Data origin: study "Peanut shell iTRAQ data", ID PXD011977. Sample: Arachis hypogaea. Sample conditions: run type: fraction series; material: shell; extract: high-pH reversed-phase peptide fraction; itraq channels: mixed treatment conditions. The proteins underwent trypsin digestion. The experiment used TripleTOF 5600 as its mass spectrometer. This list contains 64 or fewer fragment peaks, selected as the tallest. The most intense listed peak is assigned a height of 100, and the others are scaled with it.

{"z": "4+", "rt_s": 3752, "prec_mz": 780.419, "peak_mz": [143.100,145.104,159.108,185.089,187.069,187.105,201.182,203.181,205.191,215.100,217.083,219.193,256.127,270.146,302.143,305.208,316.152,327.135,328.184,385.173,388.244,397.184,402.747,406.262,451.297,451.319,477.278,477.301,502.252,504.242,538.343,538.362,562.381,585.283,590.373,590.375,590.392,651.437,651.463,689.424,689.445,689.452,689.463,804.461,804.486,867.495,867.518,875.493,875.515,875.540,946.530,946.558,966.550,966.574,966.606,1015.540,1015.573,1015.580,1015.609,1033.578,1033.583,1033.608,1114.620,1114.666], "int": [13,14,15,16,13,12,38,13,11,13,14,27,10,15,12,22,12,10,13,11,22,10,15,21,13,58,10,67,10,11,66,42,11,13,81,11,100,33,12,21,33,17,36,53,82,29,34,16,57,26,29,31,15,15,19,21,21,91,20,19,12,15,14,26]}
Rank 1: [+304.2054]-TALVDAASVSSLMTTTEAVVSELSK[+304.2054] (0.99)
Modified residues: an iTRAQ 8-plex tag on the N-terminus and an iTRAQ 8-plex tag on K25; Molecular formula: C120[13C]14H232N32[15N]2O47S; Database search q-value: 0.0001; Protein's organism: Arachis hypogaea; Precursor neutral mass: 3117.647 Da
Assignments: {"int VSE": 316.15, "b1": 406.26, "y1": 451.32, "b2": 477.30, "y2": 538.34, "a3": 562.38, "b3": 590.38, "y3": 651.44, "b4": 689.45, "b5": 804.49, "y5": 867.52, "b6": 875.52, "b7": 946.56, "y6": 966.57, "b8-H2O": 1015.57, "b8": 1033.58, "b9-H2O": 1114.62}